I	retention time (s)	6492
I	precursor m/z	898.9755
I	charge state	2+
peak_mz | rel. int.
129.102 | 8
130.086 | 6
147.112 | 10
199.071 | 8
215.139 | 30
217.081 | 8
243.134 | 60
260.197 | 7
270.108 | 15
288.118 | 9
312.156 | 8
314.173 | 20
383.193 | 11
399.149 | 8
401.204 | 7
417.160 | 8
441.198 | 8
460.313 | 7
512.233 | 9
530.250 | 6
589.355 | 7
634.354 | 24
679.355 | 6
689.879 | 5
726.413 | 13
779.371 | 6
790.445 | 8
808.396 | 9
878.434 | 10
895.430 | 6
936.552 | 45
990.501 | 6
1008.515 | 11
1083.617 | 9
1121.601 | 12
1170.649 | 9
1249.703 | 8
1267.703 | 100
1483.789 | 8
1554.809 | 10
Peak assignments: 129.102 y1-H2O | 130.086 y1-NH3 | 147.112 y1 | 199.071 internal SE-H2O | 215.139 a2 | 217.081 internal SE | 243.134 b2 | 260.197 y2 | 270.108 internal EAS-H2O | 288.118 internal EAS | 314.173 b3 | 383.193 b4-H2O | 401.204 b4 | 417.160 internal EASE | 460.313 y4 | 512.233 b5-H2O | 530.250 b5 | 589.355 y5 | 634.354 y11++ | 679.355 internal PSFPLH | 689.879 y12-H2O++ | 726.413 y6 | 936.552 y8 | 1083.617 y9 | 1170.649 y10 | 1249.703 y11-H2O | 1267.703 y11 | 1483.789 y13 | 1554.809 y14
Suggested sequence: IEASEPSFPLHESILK
Estimated confidence: 0.99
Chemical formula: C82H129N19O26
Calculated monoisotopic mass: 1795.9356 Da
Precursor error: +0.5 ppm
Bond coverage: 12 of 15
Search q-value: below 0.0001
Protein match: Lamina-associated polypeptide 2, isoforms alpha/zeta (Tmpo, Q61033)
Taxon: Mus musculus
Measured neutral mass: 1795.936 Da

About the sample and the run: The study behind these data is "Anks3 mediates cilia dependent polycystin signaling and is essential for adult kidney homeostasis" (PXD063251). Sample: Mus musculus. Sample details: strain: Pkd1 flox/flox; Pax8rtTA; TetOCre; material: primary kidney cell culture; extract: anti-Anks3 immunoprecipitate, 75 kDa gel band. Proteins were subjected to digestion with trypsin. Data acquired on Q Exactive Plus.